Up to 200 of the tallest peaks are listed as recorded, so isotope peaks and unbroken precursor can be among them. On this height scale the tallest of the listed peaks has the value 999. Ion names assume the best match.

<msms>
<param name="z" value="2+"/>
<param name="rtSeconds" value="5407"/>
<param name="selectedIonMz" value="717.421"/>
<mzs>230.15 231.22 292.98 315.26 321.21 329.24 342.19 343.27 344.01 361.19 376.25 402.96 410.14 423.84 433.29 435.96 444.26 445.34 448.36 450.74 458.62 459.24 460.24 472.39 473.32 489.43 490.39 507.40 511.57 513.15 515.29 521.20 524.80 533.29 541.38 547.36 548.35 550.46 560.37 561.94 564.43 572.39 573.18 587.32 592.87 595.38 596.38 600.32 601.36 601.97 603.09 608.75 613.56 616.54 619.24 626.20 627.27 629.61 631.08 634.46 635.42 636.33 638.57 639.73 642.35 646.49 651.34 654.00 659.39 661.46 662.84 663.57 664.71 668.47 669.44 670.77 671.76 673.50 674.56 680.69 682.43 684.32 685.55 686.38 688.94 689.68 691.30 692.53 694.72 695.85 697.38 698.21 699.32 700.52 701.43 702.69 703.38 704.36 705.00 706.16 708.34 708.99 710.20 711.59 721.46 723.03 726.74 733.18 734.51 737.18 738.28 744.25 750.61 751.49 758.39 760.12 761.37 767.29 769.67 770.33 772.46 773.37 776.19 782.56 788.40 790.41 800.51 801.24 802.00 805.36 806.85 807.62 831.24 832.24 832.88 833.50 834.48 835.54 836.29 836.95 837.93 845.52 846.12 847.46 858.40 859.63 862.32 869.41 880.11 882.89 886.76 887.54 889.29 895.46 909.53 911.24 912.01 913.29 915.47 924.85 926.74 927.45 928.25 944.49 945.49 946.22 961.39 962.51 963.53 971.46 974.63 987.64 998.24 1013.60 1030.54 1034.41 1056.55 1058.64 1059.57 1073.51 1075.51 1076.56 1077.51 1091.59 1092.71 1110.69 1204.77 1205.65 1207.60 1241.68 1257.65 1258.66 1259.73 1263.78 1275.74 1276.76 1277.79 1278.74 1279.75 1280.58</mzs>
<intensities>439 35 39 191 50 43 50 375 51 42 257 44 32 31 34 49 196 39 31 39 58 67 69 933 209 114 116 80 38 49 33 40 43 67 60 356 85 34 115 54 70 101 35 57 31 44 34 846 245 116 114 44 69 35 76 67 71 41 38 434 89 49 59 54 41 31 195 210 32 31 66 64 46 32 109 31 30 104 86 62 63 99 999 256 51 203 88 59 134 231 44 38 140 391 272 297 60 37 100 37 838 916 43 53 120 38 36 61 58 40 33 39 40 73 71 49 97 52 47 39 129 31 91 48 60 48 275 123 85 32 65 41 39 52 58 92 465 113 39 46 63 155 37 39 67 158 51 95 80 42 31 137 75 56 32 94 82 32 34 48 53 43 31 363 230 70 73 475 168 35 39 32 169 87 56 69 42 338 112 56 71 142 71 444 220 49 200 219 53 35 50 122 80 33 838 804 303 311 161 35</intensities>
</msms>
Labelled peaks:
mz,ion
376.25,y1
490.39,y2
547.36,y3
634.46,y4
721.46,y5
834.48,y6
962.51,y7
1091.59,y8
343.27,b1
472.39,b2
600.32,b3
800.51,b5
887.54,b6
944.49,b7
1058.64,b8
703.38,y5-H2O
869.41,b6-H2O
315.26,a1
444.26,a2
572.39,a3
772.46,a5
708.34,prec-H2O++
548.35,y3 isotope
601.36,b3 isotope
635.42,y4 isotope
835.54,y6 isotope
963.53,y7 isotope
1059.57,b8 isotope
1092.71,y8 isotope
Likeliest peptide: (+229.16)-LEQLSSGNK(+229.16), confident
Elemental formula: C56[13C]8H110N14[15N]2O20
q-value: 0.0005
Source protein: CCAAT/enhancer-binding protein zeta (CEBPZ, Q03701)
Protein's organism: Homo sapiens
Order not fixed by the main ion series: none

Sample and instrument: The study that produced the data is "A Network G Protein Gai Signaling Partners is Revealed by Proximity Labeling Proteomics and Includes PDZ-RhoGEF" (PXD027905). The biological material was derived from Homo sapiens. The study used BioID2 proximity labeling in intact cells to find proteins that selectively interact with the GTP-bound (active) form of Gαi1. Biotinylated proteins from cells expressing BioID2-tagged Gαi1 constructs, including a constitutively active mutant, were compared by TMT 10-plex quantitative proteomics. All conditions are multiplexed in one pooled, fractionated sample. Digestion was done with trypsin. Instrument: Orbitrap Fusion (fragmentation by CID). Low-resolution MS/MS; allow 0.5 m/z on fragment masses.